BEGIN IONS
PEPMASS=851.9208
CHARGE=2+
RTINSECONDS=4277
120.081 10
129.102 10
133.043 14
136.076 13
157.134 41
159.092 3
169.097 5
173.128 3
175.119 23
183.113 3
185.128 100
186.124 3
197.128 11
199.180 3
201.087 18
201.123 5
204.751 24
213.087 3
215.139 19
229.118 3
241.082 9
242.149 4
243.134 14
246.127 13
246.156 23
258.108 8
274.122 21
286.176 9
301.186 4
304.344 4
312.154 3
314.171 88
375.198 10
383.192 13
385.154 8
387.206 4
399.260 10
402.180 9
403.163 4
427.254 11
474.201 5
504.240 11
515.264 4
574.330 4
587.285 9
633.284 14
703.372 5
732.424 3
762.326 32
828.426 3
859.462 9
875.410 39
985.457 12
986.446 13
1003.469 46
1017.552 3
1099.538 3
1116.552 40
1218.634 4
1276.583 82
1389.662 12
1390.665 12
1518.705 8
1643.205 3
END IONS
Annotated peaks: y(1) = 175.119; y(2) = 246.156; y(3) = 375.198; y(4) = 504.240; y(5) = 633.284; y(6) = 762.326; y(7) = 875.410; y(8) = 1003.469; y(9) = 1116.552; y(10) = 1276.583; y(11) = 1389.662; y(12) = 1518.705; b(2) = 185.128; b(3) = 314.171; b(4) = 427.254; b(5) = 587.285; b(7) = 828.426; y(8)-H2O = 985.457; y(8)-NH3 = 986.446; a(2) = 157.134; a(3) = 286.176; a(4) = 399.260; internal AE = 201.087; internal EI-CO = 215.139; internal LQ = 242.149; internal EI = 243.134; internal IC[Carbamidomethyl]-CO = 246.127; internal IC[Carbamidomethyl] = 274.122; internal EIC[Carbamidomethyl]-H2O = 385.154; internal IC[Carbamidomethyl]L = 387.206; internal C[Carbamidomethyl]LQ = 402.180; internal EIC[Carbamidomethyl] = 403.163; internal AEIC[Carbamidomethyl] = 474.201; internal IC[Carbamidomethyl]LQ = 515.264; imm C(cam) = 133.043; y(11) M+1 = 1390.665
Candidate: LAEIC[Carbamidomethyl]LQLEEEEAR
Match probability: 0.99
Modifications: carbamidomethylation on C5 | Chemical formula: C71H119N19O27S | Calculated mass: 1701.8244 Da | Cleavages seen: 12 of 13 | Precursor neutral mass: 1701.827 Da | Residues whose order the peaks leave open: L1-A2

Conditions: Proteolysis: trypsin. Spectrometer: Q Exactive.